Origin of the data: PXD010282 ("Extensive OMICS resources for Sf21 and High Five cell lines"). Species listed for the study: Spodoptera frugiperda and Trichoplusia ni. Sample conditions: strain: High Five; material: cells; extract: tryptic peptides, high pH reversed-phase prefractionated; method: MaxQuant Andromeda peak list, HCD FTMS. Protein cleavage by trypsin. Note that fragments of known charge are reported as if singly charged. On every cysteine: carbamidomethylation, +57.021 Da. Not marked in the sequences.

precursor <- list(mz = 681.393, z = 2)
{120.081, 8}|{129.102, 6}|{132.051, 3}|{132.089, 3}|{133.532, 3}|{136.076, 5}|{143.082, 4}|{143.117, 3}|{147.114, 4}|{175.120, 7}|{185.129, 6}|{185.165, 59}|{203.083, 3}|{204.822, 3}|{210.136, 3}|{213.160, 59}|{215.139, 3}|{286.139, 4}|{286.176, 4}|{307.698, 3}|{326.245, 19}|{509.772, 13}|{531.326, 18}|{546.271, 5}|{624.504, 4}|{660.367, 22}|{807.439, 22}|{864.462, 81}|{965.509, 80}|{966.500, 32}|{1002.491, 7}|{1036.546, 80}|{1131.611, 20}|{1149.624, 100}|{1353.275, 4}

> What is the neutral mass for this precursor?
Take the m/z, subtract 1.00728, multiply what remains by 2, and you get 1360.771 Da.

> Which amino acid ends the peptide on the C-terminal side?
Arginine (R).

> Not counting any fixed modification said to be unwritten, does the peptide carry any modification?
The answer is no.

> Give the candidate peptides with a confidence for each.
1. LVLATGFESGVIR, almost certain

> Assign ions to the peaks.
ion	m/z
imm(F)	120.081
y1+	175.120
internal-LA	185.129
a2+	185.165
b2+	213.160
internal-LAT	286.176
b3+	326.245
y10-H2O++	509.772
y5+	531.326
y6+	660.367
y7+	807.439
y8+	864.462
y9+	965.509
y10+	1036.546
y11-H2O+	1131.611
y11+	1149.624

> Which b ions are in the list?
b2 and b3.

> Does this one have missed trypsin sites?
Count: 0.

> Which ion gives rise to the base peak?
The identity of the m/z 1149.624 peak is y11+: the last 11 residues (LATGFESGVIR), charge 1+.